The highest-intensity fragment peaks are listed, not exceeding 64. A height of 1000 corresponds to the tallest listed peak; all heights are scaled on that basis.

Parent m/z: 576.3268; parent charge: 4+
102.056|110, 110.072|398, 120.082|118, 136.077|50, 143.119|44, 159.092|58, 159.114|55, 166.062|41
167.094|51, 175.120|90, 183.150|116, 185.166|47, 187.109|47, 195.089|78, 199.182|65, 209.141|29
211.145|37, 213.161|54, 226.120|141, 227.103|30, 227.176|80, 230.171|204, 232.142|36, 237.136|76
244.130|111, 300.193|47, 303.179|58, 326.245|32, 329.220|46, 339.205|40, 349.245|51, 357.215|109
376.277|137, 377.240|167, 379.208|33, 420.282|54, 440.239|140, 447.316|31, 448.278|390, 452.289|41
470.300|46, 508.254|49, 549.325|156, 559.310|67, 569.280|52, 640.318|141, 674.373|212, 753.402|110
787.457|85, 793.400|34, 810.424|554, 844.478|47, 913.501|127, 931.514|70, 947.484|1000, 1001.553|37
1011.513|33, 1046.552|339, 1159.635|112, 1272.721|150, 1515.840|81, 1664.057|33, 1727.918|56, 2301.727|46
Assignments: 175.12 y1 +R; 232.14 y2 +G; 303.18 y3 +A; 440.24 y4 +H; 569.28 y5 +E; 640.32 y6 +A; 753.40 y7 +L; 810.42 y8 +G; 947.48 y9 +H; 1046.55 y10 +V; 1159.64 y11 +L; 1272.72 y12 +L; 1515.84 y15 +GSV; 377.24 b1 +(tmt)-F; 448.28 b2 +A; 674.37 b4 +EP; 787.46 b5 +L; 844.48 b6 +G; 931.51 b7 +S; 793.40 y8-NH3; 559.31 b3-H2O; 913.50 b7-H2O; 349.25 a1; 420.28 a2; 549.33 a3; 159.11 internal-SV-CO; 167.09 internal-HG-CO; 183.15 internal-PL-CO; 185.17 internal-VL-CO; 187.11 internal-SV; 195.09 internal-HG; 199.18 internal-LL-CO; 209.14 internal-VH-CO; 211.15 internal-PL; 213.16 internal-VL; 226.12 internal-GSV-H2O; 227.10 internal-EP; 227.18 internal-LL; 237.14 internal-VH; 244.13 internal-GSV; 300.19 internal-SVL; 326.25 internal-VLL; 357.22 internal-LGSV; 379.21 internal-HGLA; 102.06 E immonium; 110.07 H immonium; 120.08 F immonium; 230.17 intact tag
First choice: (tmt)-FAEPLGSVLLVHGLAEHAGR
Confidence: near certain, 99%
Other possibilities: nothing close
Monoisotopic mass: 2301.2796 Da; Explained intensity: 89%; Backbone bonds with an ion: 18 of 19; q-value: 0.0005; Protein match: Alpha/beta fold hydrolase (pldB, Q0K5J8); Protein positions: 53-72

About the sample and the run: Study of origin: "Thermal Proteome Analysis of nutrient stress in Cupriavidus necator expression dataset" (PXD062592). The specimen is from Cupriavidus necator H16. The sample: strain: H16; material: cells. Proteins were cut into peptides with trypsin. Spectra were acquired on Q Exactive. These are deconvoluted peaks, so an ion of higher charge, the precursor included, can appear at its 1+ m/z.